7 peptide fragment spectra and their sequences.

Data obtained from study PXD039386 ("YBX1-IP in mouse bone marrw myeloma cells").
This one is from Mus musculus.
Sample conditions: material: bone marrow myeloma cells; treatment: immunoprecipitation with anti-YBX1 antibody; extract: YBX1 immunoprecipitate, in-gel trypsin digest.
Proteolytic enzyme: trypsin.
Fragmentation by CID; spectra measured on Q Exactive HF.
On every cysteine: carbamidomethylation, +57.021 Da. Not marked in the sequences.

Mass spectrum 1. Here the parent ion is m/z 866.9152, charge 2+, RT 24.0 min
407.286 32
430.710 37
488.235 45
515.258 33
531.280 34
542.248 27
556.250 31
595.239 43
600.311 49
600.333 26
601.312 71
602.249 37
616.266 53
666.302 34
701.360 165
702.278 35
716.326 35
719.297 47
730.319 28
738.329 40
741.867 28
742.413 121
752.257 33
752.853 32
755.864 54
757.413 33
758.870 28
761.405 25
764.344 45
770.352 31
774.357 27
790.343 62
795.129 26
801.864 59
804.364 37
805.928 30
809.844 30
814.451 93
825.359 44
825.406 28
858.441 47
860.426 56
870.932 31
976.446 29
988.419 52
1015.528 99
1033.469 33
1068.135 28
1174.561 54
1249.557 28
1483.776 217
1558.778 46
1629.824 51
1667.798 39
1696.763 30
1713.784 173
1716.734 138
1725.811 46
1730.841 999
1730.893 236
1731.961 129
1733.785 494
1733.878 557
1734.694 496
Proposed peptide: TGSAELCAEITGPDGVR (confidence 0.90)
Formula: C70H117N21O28S; Backbone bonds with an ion: 6 of 16; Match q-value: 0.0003
Fragment assignments: 600.311 is y6, 701.360 is y7, 814.451 is y8, 1174.561 is y11, 719.297 is b7, 790.343 is b8

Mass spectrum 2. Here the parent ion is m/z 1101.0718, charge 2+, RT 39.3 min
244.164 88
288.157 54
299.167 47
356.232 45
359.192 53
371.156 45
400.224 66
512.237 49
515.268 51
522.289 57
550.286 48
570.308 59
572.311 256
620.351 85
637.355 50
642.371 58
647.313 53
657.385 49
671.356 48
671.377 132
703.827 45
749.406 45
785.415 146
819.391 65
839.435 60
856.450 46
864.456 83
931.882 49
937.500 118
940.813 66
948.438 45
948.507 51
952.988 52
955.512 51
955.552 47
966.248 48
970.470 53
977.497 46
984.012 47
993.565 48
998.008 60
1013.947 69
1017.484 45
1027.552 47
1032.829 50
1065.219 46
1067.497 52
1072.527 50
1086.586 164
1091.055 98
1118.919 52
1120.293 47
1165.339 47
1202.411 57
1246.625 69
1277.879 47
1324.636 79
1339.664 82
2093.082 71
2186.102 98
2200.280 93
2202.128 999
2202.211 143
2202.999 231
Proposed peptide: GQLTTAVNAVCPEAGLFLDPK (confidence 0.99)
Formula: C97H157N25O31S; Backbone bonds with an ion: 10 of 20; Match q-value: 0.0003
Fragment assignments: 244.164 is y2, 359.192 is y3, 1086.586 is y10, 1246.625 is y11, 299.167 is b3, 400.224 is b4, 572.311 is b6, 671.377 is b7, 785.415 is b8, 856.450 is b9, 955.512 is b10, 839.435 is b9-NH3, 937.500 is b10-H2O, 1324.636 is b13-NH3

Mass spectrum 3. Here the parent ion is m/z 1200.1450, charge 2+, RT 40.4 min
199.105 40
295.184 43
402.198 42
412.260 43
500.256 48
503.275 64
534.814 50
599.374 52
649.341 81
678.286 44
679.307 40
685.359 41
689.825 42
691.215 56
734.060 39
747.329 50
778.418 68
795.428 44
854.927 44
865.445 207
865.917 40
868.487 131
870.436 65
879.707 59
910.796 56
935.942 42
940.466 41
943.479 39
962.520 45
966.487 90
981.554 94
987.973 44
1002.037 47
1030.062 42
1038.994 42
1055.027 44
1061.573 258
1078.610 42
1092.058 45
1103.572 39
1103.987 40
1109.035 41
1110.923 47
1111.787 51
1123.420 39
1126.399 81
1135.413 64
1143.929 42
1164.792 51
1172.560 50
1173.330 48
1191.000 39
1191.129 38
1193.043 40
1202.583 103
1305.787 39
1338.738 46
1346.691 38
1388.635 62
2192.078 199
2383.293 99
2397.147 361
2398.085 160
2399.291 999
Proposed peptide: LIEIGENVLNGSVPVSQFEINK (confidence 0.90)
Formula: C107H175N27O35; Backbone bonds with an ion: 5 of 21; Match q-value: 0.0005
Fragment assignments: 778.418 is y6, 865.445 is y7, 1061.573 is y9, 868.487 is b8, 981.554 is b9, 1338.738 is b13, 1191.129 is parent-H2O++, 2399.291 is parent

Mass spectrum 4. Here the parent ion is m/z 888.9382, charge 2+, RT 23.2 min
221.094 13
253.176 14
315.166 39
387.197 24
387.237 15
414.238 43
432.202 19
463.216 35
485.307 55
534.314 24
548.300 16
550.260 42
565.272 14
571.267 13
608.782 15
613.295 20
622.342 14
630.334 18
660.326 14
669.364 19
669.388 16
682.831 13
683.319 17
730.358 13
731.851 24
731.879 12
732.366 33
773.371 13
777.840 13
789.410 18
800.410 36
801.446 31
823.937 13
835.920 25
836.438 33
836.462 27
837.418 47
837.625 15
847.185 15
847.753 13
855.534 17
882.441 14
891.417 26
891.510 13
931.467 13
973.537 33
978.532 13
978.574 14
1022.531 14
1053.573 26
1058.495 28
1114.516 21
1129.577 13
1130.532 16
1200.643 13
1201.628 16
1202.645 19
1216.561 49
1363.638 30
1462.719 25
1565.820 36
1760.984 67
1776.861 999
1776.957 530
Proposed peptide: SQVVFSAEEHIYPDR (confidence 0.90)
Formula: C79H117N21O26; Backbone bonds with an ion: 9 of 14; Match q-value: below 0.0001
Fragment assignments: 387.197 is y3, 550.260 is y4, 800.410 is y6, 1058.495 is y8, 565.272 is y9++, 1216.561 is y10, 608.782 is y10++, 1363.638 is y11, 1462.719 is y12, 731.851 is y12++, 315.166 is b3, 414.238 is b4, 1114.516 is b10, 630.334 is b6-H2O, 1776.861 is parent

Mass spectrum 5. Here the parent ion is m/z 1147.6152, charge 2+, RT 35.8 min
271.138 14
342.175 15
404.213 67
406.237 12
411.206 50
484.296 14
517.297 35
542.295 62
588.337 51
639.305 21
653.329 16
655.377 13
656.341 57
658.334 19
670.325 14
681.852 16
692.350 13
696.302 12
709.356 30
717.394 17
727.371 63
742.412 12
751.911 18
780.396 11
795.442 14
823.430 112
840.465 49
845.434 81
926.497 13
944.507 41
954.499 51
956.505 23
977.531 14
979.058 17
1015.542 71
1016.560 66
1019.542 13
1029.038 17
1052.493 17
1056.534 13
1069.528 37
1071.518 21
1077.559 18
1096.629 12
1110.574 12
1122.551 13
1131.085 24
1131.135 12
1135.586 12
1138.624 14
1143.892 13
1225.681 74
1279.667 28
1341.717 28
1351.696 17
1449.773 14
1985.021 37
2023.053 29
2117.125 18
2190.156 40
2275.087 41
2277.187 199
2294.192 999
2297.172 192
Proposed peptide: AAQASLNALNDPIAVEQALQEK (confidence 0.99)
Formula: C98H164N28O35; Backbone bonds with an ion: 14 of 21; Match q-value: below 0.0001
Fragment assignments: 404.213 is y3, 517.297 is y4, 588.337 is y5, 845.434 is y7, 944.507 is y8, 1015.542 is y9, 1225.681 is y11, 271.138 is b3, 342.175 is b4, 542.295 is b6, 656.341 is b7, 727.371 is b8, 840.465 is b9, 954.499 is b10, 1069.528 is b11, 1279.667 is b13, 1449.773 is b15, 926.497 is y8-H2O, 639.305 is b7-NH3, 709.356 is b8-H2O, 823.430 is b9-NH3, 1052.493 is b11-NH3, 2294.192 is parent

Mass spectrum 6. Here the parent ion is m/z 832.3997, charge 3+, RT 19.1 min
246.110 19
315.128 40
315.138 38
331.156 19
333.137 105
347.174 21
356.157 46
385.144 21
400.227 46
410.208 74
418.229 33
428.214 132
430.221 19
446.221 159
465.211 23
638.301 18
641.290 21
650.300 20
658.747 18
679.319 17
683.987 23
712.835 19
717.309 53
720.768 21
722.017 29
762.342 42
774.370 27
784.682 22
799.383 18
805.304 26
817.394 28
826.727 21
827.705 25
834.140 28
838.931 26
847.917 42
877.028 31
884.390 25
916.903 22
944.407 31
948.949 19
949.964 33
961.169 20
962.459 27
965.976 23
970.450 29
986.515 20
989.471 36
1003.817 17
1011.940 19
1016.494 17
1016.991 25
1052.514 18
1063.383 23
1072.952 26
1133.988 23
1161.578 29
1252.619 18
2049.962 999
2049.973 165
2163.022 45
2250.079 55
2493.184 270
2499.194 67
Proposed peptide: SSASLPGSNPPTSHSVLNAPESCAK (confidence 0.90)
Formula: C103H167N31O39S; Backbone bonds with an ion: 8 of 24; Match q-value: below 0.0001
Fragment assignments: 465.211 is y4, 762.342 is y7, 989.471 is y9, 799.383 is y15++, 847.917 is y16++, 2049.962 is y20, 2163.022 is y21, 2250.079 is y22, 246.110 is b3, 333.137 is b4, 446.221 is b5, 315.128 is b4-H2O, 428.214 is b5-H2O, 418.229 is a5, 826.727 is parent-NH3+++, 356.157 is PGSN internal

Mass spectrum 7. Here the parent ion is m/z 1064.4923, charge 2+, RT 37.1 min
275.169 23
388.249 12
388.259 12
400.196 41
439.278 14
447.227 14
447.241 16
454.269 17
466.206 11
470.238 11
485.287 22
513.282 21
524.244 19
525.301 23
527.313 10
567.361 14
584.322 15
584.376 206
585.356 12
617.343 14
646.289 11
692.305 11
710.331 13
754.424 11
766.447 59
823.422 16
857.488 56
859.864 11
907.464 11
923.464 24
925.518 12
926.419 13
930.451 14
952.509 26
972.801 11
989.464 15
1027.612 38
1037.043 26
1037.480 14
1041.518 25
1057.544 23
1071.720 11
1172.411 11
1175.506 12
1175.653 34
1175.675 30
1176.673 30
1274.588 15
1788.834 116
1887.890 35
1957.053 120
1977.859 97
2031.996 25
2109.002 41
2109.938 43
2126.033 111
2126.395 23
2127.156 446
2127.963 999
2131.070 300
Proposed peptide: [-17.0265]-QEVPSWLENMAFEHHYK (confidence 0.90)
Formula: C98H134N24O28S; Backbone bonds with an ion: 4 of 16; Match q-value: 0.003
Fragment assignments: 447.241 is y3, 1788.834 is y14, 1887.890 is y15, 524.244 is b5, 692.305 is b6-H2O, 2127.963 is parent